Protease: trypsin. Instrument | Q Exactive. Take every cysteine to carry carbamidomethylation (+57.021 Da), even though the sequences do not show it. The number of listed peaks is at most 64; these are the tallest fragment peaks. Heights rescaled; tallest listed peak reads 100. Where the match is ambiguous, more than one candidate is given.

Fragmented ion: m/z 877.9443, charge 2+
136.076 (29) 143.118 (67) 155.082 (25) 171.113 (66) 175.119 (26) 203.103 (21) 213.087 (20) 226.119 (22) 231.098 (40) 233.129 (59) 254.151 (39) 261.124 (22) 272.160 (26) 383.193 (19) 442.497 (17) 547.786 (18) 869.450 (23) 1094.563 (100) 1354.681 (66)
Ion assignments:
immonium Y 136.076
a2 143.118
internal-PG 155.082
b2 171.113
y1 175.119
internal-TE-CO 203.103
internal-TE-H2O 213.087
internal-PGA 226.119
internal-TE 231.098
internal-PY-CO 233.129
b3-H2O 254.151
internal-PY 261.124
b3 272.160
b4-H2O 383.193
y10++ 547.786
y7 869.450
y10 1094.563
y12 1354.681
Proposed sequence: AVTEPYPGAFTFLGER
Probability correct: 90%
PTMs: none | Molecular formula: C82H119N19O24 | Monoisotopic mass: 1753.8675 Da | Mass error: +3.7 ppm | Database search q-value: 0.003